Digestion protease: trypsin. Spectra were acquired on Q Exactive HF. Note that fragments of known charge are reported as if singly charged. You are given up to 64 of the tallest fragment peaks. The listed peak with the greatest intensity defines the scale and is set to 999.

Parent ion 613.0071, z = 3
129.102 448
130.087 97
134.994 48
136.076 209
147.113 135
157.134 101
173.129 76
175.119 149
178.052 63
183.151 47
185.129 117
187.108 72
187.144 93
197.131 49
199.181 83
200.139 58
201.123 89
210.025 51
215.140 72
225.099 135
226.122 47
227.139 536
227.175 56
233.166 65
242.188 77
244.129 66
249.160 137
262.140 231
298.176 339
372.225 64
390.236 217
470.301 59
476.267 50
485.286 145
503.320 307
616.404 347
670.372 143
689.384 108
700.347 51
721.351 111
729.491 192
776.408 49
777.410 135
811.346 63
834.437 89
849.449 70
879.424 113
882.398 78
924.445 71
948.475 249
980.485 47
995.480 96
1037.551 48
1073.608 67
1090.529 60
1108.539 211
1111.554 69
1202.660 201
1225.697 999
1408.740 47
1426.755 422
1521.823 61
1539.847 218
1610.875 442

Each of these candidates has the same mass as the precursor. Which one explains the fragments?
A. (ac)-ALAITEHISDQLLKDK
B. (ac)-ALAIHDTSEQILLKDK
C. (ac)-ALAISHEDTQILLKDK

C

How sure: 0.99
Marked peaks: 129.102 (y1-H2O) | 130.087 (y1-NH3) | 147.113 (y1) | 157.134 (LA-CO internal) | 173.129 (IS-CO internal) | 185.129 (LA internal) | 187.108 (y3-NH3^2+) | 199.181 (IL-CO internal) | 201.123 (IS internal) | 225.099 (SH internal) | 227.139 (b2) | 227.175 (IL internal) | 242.188 (LK internal) | 244.129 (y2-H2O) | 262.140 (y2) | 298.176 (b3) | 372.225 (y3-H2O) | 390.236 (y3) | 470.301 (LLKD internal) | 503.320 (y4) | 616.404 (y5) | 670.372 (y11^2+) | 729.491 (y6) | 879.424 (b8) | 980.485 (b9) | 1073.608 (y9) | 1090.529 (b10-H2O) | 1108.539 (b10) | 1202.660 (y10) | 1408.740 (y12-H2O) | 1426.755 (y12) | 1521.823 (y13-H2O) | 1539.847 (y13) | 1610.875 (y14)